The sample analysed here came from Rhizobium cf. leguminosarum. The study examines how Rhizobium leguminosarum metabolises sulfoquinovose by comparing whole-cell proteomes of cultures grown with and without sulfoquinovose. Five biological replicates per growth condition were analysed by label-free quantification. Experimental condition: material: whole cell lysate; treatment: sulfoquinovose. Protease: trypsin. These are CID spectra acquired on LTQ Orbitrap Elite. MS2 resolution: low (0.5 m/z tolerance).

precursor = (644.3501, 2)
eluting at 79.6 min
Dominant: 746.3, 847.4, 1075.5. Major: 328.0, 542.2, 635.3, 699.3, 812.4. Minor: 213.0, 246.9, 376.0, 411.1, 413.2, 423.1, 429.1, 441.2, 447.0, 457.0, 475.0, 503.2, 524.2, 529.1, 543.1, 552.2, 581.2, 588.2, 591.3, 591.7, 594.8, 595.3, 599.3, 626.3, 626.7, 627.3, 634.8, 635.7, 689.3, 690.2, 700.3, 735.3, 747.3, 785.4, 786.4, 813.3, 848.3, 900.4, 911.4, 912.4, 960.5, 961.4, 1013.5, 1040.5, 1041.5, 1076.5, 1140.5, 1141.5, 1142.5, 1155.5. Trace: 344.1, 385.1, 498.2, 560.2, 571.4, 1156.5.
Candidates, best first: {"VLDLTGWDLQK": 0.99}
Precursor error: -1.1 ppm | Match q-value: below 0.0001 | Neutral mass: 1286.686 Da
Peak labels: y4+ 503.2 | y5+ 689.3 | y6+ 746.3 | y7+ 847.4 | y8+ 960.5 | y9+ 1075.5 | y10++ 594.8 | b2+ 213.0 | b3+ 328.0 | b4+ 441.2 | b5+ 542.2 | b6+ 599.3 | b7+ 785.4 | b8+ 900.4 | b9+ 1013.5 | b10+ 1141.5 | b4-H2O+ 423.1 | b5-H2O+ 524.2 | b6-H2O+ 581.2 | a4+ 413.2 | a6+ 571.4 | prec-H2O++ 635.3 | b5+ M+1 543.1 | y5+ M+1 690.2 | y6+ M+1 747.3 | b7+ M+1 786.4 | y7+ M+1 848.3 | y8+ M+1 961.4 | y9+ M+1 1076.5 | b10+ M+1 1142.5